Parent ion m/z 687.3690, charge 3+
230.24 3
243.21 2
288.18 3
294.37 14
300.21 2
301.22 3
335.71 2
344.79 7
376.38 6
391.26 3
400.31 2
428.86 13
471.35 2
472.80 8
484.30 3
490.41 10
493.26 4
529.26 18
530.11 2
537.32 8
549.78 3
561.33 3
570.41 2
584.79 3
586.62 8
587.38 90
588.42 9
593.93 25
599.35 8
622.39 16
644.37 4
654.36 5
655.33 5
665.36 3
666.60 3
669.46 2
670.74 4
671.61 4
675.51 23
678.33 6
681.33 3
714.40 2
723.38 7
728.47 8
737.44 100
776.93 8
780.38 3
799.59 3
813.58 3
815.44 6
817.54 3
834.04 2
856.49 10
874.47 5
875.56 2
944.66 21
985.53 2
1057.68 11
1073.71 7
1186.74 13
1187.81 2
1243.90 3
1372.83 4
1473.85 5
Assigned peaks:
* 376.38 = y1 +K(tmt)
* 490.41 = y2 +N
* 587.38 = y3 +P
* 294.37 = y3(2+)
* 344.79 = y4(2+) +T
* 817.54 = y5 +E
* 874.47 = y6 +G
* 471.35 = b2 +(tmt)-QL
* 599.35 = b3 +Q
* 815.44 = b5 +SE
* 944.66 = b6 +E
* 1057.68 = b7 +L
* 529.26 = b7(2+)
* 1186.74 = b8 +E
* 593.93 = b8(2+)
* 1243.90 = b9 +G
* 622.39 = b9(2+)
* 1372.83 = b10 +E
* 1473.85 = b11 +T
* 737.44 = b11(2+)
* 570.41 = y3-NH3
* 799.59 = y5-H2O
* 856.49 = y6-H2O
* 669.46 = b4-NH3
* 728.47 = b11-H2O(2+)
* 776.93 = b12-H2O(2+)
* 834.04 = b13-H2O(2+)
* 588.42 = y3 iso1
* 875.56 = y6 iso1
* 1187.81 = b8 iso1
Interpretation: (tmt)-QLQSEELEGETPNK(tmt), probability 0.99
Formula: C82[13C]8H148N20[15N]2O32 | Calculated mass: 2059.0839 Da | Precursor mass error: +0.6 ppm | Intensity explained: 73% | Cleavages seen: 11 of 13 | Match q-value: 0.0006 | Protein's organism: Paratrimastix pyriformis | Order not shown by the fragments: Q1-L2, S4-E5

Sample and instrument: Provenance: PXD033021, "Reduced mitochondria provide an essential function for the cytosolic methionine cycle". Sample from Paratrimastix pyriformis. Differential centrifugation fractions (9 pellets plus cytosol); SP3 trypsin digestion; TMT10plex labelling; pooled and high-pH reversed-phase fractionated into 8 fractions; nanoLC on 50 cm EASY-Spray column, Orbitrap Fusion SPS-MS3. Proteins were digested with trypsin. Fragment spectra were generated by CID and measured on Orbitrap Fusion. The fragment scans are low resolution (about ±0.5 m/z).